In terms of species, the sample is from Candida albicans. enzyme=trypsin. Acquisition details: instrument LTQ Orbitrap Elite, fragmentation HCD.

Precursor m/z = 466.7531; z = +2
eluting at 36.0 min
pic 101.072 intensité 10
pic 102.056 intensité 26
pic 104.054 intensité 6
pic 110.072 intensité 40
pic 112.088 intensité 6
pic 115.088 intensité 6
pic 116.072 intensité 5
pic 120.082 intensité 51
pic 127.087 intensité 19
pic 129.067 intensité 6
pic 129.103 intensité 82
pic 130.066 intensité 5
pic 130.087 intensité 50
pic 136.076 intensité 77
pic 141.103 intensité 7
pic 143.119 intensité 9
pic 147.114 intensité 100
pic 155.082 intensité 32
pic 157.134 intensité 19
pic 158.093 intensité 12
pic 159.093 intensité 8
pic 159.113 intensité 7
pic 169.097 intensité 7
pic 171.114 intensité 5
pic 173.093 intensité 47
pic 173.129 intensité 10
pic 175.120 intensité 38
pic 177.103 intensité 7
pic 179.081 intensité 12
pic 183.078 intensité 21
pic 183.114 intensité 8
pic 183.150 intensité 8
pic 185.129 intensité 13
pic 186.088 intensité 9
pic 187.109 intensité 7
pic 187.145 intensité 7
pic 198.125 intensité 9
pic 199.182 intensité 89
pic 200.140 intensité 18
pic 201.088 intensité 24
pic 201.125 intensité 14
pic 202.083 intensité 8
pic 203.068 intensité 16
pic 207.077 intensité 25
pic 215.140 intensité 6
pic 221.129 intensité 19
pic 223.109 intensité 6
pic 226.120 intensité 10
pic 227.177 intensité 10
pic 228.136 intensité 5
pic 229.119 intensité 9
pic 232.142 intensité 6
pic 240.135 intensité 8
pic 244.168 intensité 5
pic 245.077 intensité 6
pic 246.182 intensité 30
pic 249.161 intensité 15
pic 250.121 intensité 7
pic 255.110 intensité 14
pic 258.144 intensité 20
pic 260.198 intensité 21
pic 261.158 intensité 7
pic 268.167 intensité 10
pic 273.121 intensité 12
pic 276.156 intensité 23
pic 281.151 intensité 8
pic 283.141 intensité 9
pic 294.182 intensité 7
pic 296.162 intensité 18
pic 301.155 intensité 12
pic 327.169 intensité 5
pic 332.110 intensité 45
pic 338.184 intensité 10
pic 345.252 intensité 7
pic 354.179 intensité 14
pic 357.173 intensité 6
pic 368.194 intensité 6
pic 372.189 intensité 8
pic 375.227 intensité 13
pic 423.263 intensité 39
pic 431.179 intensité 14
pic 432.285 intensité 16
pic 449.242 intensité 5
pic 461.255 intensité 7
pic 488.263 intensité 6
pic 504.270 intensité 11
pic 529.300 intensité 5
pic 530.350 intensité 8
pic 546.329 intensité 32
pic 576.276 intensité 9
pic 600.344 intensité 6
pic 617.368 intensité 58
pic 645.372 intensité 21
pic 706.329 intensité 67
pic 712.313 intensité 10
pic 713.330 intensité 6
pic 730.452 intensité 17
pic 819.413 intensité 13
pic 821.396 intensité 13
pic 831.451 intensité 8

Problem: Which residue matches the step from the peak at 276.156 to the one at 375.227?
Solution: With a residue mass of 99.068, valine (V) matches the gap of 99.071.

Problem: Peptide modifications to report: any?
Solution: None.

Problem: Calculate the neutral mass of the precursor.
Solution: 931.492 Da, which is the difference m/z − 1.00728 multiplied by 2.

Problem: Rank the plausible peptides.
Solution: LISDEVEK
ID confidence: almost certain, 99%

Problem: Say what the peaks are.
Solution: y1 at 147.11 | a2 at 199.18 | y1-H2O at 129.10 | y6 at 706.33 | y1-NH3 at 130.09 | internal SDE at 332.11 | immonium E at 102.06 | y2 at 276.16 | y2-H2O at 258.14 | internal SDEV at 431.18 | y7 at 819.41 | y3 at 375.23 | y4 at 504.27 | b2 at 227.18

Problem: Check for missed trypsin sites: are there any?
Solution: Count: 0.

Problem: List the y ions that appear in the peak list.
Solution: y1, y2, y3, y4, y6 and y7.

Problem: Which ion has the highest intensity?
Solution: The peak at m/z 147.114 belongs to y1, i.e. the last residue (K), charge 1+.

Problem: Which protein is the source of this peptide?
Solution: Cytochrome c oxidase-assembly factor COX23, mitochondrial (COX23, Q5A884), residues 37 to 44.